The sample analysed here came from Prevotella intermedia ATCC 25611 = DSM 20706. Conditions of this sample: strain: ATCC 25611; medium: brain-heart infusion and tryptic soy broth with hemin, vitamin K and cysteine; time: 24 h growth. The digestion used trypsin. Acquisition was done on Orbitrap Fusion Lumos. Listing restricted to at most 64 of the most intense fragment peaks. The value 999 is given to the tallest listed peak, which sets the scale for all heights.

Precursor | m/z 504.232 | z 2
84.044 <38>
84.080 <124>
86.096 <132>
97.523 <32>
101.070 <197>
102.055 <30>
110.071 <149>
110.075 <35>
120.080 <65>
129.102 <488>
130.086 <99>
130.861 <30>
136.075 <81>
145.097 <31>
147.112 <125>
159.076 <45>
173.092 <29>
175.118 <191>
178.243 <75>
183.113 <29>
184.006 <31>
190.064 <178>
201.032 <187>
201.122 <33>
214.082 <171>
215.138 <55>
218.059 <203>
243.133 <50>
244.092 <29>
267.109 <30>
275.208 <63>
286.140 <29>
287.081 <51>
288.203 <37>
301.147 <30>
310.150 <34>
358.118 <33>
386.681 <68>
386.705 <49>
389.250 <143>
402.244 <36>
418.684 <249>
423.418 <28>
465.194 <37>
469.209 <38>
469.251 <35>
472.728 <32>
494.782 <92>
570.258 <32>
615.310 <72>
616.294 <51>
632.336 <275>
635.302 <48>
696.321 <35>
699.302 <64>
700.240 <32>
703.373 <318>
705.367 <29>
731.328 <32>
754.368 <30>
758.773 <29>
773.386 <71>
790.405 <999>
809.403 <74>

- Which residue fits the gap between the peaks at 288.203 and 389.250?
  Peak-to-peak difference 101.047; matches threonine (T), residue mass 101.048.

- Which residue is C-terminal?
  Arginine [R].

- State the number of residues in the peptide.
  It contains 9 residues.

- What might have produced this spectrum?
  GC[Carbamidomethyl]SAQDTIR
Estimated confidence: 99%

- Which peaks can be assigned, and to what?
  Imm-Q-NH3 (84.044); Imm-L/I (86.096); Imm-Q (101.070); int SA (159.076); y1 (175.118); a2 (190.064); int TI (215.138); b2 (218.059); int QD (244.092); b3-H2O (287.081); y2 (288.203); b4-H2O (358.118); y7-H2O^2+ (386.705); y3 (389.250); y5-NH3 (615.310); y5 (632.336); y6 (703.373); y7 (790.405)